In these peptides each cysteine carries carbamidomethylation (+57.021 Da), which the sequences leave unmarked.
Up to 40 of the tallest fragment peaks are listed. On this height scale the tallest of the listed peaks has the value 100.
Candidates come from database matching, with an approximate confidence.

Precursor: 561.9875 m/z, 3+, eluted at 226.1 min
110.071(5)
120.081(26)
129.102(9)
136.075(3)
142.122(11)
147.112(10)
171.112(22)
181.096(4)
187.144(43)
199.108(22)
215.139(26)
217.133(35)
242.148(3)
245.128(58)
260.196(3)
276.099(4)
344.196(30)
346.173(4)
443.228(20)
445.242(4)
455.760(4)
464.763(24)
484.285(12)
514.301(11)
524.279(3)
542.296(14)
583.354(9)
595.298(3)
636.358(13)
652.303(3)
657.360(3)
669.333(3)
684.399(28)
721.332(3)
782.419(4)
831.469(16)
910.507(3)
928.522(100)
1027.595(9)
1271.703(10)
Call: ITPTPFVPFTVSHLK [99%]
Modifications: none
Error: +0.6 ppm
Matched intensity: 94%
Organism: Homo sapiens
Measured neutral mass: 1682.941 Da
Peak assignments:
110.071(5) "immonium H"
120.081(26) "immonium F"
129.102(9) "y1-H2O"
136.075(3) "n/a"
142.122(11) "n/a"
147.112(10) "y1"
171.112(22) "internal TP-CO"
181.096(4) "internal TP-H2O"
187.144(43) "a2"
199.108(22) "internal TP"
215.139(26) "b2"
217.133(35) "internal PF-CO"
242.148(3) "n/a"
245.128(58) "internal PF"
260.196(3) "y2"
276.099(4) "n/a"
344.196(30) "internal PFV"
346.173(4) "internal TPF"
443.228(20) "internal PTPF"
445.242(4) "internal TPFV"
455.760(4) "y8-H2O++"
464.763(24) "y8++"
484.285(12) "y4"
514.301(11) "y9++"
524.279(3) "n/a"
542.296(14) "internal PTPFV"
583.354(9) "y5"
595.298(3) "n/a"
636.358(13) "y11++"
652.303(3) "n/a"
657.360(3) "b6"
669.333(3) "internal PFTVSH"
684.399(28) "y6"
721.332(3) "n/a"
782.419(4) "n/a"
831.469(16) "y7"
910.507(3) "y8-H2O"
928.522(100) "y8"
1027.595(9) "y9"
1271.703(10) "y11"

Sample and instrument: organism=Homo sapiens. Fragmented using HCD.